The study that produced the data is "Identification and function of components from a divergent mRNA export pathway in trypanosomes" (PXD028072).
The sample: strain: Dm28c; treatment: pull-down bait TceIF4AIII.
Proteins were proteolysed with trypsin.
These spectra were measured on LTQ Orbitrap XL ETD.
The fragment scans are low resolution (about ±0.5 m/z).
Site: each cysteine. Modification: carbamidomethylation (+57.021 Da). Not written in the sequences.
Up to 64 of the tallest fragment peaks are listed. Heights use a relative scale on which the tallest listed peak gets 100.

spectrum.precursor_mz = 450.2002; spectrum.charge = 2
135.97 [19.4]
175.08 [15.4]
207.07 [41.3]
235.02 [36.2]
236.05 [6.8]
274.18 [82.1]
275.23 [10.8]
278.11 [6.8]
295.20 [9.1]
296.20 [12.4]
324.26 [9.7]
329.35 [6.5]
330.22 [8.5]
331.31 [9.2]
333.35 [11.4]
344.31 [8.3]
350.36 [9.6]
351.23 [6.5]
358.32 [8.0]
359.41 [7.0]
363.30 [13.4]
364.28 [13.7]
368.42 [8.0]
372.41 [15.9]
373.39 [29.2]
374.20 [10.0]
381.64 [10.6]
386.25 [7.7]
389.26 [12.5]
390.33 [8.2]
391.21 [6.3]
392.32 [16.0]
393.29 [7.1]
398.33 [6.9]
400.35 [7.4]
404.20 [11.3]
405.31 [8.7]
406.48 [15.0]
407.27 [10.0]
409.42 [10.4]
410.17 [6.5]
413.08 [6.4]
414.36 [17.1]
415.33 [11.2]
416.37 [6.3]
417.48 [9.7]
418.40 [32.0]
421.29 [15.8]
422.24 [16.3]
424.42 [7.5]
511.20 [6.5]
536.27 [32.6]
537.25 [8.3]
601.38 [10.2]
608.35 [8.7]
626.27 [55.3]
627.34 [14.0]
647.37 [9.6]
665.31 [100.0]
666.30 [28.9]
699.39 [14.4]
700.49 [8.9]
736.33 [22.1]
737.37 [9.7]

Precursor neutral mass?
Taking the proton mass 1.00728 off the m/z and then multiplying by 2 gives 898.386 Da.

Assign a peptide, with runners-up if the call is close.
- YAEM[+15.9949]DVR, probability 99%

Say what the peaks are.
175.08 (y1), 274.18 (y2), 389.26 (y3), 536.27 (y4), 665.31 (y5), 333.35 (y5^2+), 736.33 (y6), 235.02 (b2), 364.28 (b3), 511.20 (b4), 626.27 (b5), 207.07 (a2), 537.25 (y4 isotope), 627.34 (b5 isotope), 666.30 (y5 isotope), 737.37 (y6 isotope)

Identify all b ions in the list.
b2, b3, b4 and b5.

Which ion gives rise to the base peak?
For m/z 665.31, the assignment is y5: the last 5 residues (EMDVR), charge 1+.

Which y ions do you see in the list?
y1, y2, y3, y4, y5 and y6.

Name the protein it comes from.
Uncharacterized protein (C4B63_46g53, A0A2V2V9K1), residues 64 to 70.